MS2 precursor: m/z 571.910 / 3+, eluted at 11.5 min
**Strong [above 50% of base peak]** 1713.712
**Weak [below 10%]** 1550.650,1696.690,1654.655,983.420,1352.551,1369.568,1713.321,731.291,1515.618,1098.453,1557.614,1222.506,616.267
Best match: RGYDRGYDDRDYY, 0.90
PTMs: none
Elemental formula: C74H100N22O26
Calculated monoisotopic mass: 1712.7179 Da
Cleavages seen: 5 of 12
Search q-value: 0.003
Source protein: Transformer-2 protein homolog beta (TRA2B, P62995)
Protein positions: 224-236
Species: Homo sapiens
Neutral mass: 1712.708 Da
Ion assignments:
* 616.267 = y4+
* 731.291 = y5+
* 983.420 = b8+
* 1098.453 = b9+
* 1222.506 = y9+
* 1352.551 = b11-NH3+
* 1369.568 = b11+
* 1515.618 = b12-NH3+
* 1557.614 = y12+
* 1713.712 = parent+

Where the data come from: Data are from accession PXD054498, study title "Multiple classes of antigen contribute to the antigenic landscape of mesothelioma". The specimen is from Homo sapiens. Conditions of this sample: material: pleural effusion cells; clinical group: epithelioid malignant pleural mesothelioma; extract: HLA class I peptides (W6/32 immunoprecipitation). The spectra come from peptides that were not subjected to protease digestion. Acquisition was done on Bruker Daltonics timsTOF series.